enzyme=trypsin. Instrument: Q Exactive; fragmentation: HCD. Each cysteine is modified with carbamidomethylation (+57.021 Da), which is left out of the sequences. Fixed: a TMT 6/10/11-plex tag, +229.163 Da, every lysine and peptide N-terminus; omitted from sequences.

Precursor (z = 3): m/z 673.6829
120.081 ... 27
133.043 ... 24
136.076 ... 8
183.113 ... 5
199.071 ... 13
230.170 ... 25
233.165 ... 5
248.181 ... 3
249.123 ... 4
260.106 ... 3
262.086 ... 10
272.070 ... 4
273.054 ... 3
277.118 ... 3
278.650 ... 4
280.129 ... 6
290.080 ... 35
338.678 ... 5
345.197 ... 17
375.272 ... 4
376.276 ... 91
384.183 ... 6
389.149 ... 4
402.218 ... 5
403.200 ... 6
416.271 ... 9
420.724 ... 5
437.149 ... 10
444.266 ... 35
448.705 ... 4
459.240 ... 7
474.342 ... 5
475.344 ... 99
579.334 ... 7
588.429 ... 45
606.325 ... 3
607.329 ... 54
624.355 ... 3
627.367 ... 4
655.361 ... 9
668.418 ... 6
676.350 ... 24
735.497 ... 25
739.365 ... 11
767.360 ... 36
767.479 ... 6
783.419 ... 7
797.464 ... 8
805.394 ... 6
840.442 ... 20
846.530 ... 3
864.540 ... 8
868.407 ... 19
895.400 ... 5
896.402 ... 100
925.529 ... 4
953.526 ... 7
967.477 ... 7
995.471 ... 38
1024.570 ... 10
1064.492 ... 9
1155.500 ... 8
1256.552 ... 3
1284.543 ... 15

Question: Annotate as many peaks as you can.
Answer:
- imm(F), 120.081
- imm(C(cam)), 133.043
- imm(Y), 136.076
- whole tag, 230.170
- int(EF-CO), 249.123
- int(VC), 260.106
- int(CE-CO), 262.086
- int(CE-H2O), 272.070
- int(EF), 277.118
- int(CE), 290.080
- b1, 345.197
- y1, 376.276
- int(CEV), 389.149
- a2, 416.271
- int(CEF), 437.149
- b2, 444.266
- y2, 475.344
- a3, 579.334
- y3, 588.429
- b3, 607.329
- y4, 735.497
- a4, 739.365
- b4, 767.360
- y5-H2O, 846.530
- y5, 864.540
- a5, 868.407
- b5, 896.402
- a6, 967.477
- b6, 995.471
- y6, 1024.570
- b7, 1155.500
- a8, 1256.552
- b8, 1284.543

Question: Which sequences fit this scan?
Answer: DVYCEVCEFLVK [0.99]

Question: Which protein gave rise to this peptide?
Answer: Prosaposin (PSAP, P07602), residues 312 to 323.

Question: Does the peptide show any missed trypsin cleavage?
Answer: Missed cleavages: none.

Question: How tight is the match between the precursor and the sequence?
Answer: Compared with the calculated m/z (673.6826), the error amounts to +0.5 ppm.